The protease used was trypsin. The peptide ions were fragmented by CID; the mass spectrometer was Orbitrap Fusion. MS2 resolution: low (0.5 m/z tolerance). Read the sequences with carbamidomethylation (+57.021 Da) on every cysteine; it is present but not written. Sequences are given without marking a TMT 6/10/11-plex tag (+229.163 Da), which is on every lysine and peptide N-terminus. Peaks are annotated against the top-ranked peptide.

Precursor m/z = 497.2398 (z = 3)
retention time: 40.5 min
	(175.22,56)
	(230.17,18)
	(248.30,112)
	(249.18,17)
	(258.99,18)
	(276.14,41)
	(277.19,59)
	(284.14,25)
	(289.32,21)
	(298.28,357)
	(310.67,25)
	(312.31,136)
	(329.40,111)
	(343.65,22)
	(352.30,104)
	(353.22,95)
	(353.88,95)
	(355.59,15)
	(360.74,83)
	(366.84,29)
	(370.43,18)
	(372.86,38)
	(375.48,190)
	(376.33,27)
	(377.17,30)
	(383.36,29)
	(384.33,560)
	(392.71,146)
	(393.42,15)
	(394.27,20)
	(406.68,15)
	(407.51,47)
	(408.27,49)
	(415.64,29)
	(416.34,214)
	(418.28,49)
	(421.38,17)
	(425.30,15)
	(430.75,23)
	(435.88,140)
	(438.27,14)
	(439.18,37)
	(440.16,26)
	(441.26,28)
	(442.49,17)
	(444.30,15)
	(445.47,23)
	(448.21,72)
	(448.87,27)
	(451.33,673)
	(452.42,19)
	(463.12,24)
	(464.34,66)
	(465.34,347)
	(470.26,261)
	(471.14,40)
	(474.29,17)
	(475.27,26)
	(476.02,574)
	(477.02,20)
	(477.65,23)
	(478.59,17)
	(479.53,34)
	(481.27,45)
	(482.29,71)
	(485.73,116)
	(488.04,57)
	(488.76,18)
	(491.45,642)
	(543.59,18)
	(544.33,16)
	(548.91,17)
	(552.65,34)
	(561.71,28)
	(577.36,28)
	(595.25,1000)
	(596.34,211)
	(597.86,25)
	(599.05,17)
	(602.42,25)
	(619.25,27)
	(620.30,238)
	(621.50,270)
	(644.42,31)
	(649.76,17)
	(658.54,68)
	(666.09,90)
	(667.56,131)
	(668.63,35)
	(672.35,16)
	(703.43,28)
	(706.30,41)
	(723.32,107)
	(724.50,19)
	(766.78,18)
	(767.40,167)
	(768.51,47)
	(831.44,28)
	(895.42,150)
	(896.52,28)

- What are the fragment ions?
  595.25: y5 | 384.33: b4^2 | 298.28: y5^2 | 620.30: b3 | 596.34: y5 M+1 | 767.40: b4 | 895.42: b5 | 435.88: y7^2 | 312.31: y2 | 723.32: y6 | 448.21: b5^2 | 175.22: y1 | 768.51: b4 M+1 | 481.27: y4-17 | 377.17: b1 | 896.52: b5 M+1 | 441.26: y3 | 724.50: y6 M+1

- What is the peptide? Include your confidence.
  FNEM(ox)QPGEHR
Estimated probability: 99%

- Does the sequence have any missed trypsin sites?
  No site was missed.

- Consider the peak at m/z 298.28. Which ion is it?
  The m/z 298.28 peak is y5^2, meaning the last 5 residues (PGEHR), charge 2+.

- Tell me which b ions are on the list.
  b1, b3, b4 and b5.

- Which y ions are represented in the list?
  y1, y2, y3, y5, y6 and y7.